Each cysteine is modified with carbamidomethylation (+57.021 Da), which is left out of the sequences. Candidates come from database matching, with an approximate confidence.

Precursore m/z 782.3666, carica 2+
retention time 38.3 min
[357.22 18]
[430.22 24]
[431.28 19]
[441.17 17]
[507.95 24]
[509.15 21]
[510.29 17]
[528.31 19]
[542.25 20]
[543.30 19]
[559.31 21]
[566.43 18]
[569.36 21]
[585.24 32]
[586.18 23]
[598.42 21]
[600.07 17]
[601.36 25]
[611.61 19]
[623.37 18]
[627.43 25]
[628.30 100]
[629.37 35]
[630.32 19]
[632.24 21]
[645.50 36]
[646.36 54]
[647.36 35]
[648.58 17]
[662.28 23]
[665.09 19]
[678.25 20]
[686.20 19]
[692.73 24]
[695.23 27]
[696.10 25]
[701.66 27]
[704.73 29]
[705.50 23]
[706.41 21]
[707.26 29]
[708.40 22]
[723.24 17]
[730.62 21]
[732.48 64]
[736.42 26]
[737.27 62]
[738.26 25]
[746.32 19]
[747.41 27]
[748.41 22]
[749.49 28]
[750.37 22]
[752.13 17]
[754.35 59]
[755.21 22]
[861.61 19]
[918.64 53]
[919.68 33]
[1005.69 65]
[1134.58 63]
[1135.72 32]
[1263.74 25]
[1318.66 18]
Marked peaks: 645.50 is y(6), 732.48 is y(7), 861.61 is y(8), 918.64 is y(9), 1005.69 is y(10), 1134.58 is y(11), 1263.74 is y(12), 430.22 is b(3), 559.31 is b(4), 646.36 is b(5), 1318.66 is b(12), 627.43 is y(6)-H2O, 542.25 is b(4)-NH3, 628.30 is b(5)-H2O, 686.20 is b(6)-NH3, 629.37 is b(5)-H2O M+1, 919.68 is y(9) M+1, 1135.72 is y(11) M+1
Match: NWEESGESGTLQVK (firm)
PTMs: none
Chemical formula: C66H102N18O26
Theoretical neutral mass: 1562.7213 Da
Precursor mass error: -1.7 ppm
Explained intensity: 39%
Cleavages seen: 8 of 13
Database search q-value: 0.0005
Protein's organism: Trypanosoma cruzi
Order not shown by the fragments: N1-W2, G9-Q12, V13-K14

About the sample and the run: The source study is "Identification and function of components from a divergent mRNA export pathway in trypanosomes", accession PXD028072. Sampled organism(s): Trypanosoma cruzi Dm28c. Experimental condition: strain: Dm28c; genotype: wild type. Digestion protease: trypsin. The data come from LTQ Orbitrap XL ETD. Expect fragment mass errors of up to 0.5 m/z.